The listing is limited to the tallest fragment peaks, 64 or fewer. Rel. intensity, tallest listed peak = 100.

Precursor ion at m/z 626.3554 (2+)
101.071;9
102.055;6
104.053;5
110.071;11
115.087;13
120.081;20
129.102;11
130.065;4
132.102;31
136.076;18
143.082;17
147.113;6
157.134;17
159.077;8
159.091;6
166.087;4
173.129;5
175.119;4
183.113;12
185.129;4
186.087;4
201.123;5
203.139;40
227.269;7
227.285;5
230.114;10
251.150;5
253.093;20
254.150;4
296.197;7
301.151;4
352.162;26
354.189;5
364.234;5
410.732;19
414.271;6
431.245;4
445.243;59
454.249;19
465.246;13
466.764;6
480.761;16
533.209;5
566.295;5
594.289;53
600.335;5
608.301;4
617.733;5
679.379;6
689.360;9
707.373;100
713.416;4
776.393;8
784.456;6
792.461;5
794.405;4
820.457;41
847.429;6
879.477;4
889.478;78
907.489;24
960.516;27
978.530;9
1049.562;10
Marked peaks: y1 132.102, y2 203.139, b2 253.093, b3 352.162, b4 465.246, b5 594.289, b6 707.373, b6++ 354.189, b7 820.457, b7++ 410.732, b8 907.489, b8++ 454.249, b9 978.530, b10 1049.562, y2-H2O 185.129, b6-H2O 689.360, b8-H2O 889.478, b8-H2O++ 445.243, b9-H2O 960.516, b9-H2O++ 480.761, a5 566.295, a6 679.379, a7 792.461, int AA-CO 115.087, int AA 143.082, int SA 159.077, int LS-CO 173.129, int LS-H2O 183.113, int LS 201.123, int SAA 230.114, int SAAA 301.151, immonium E 102.055, immonium H 110.071
Putative IDs:
  DHVLELLSAAAI - 0.90
PTMs: none
Calculated mass: 1250.6871 Da
Mass error: +7.3 ppm
Neutral mass: 1250.696 Da
Specificity: one end was not made by the enzyme

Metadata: Proteolysis was carried out with trypsin. Acquired with HCD fragmentation.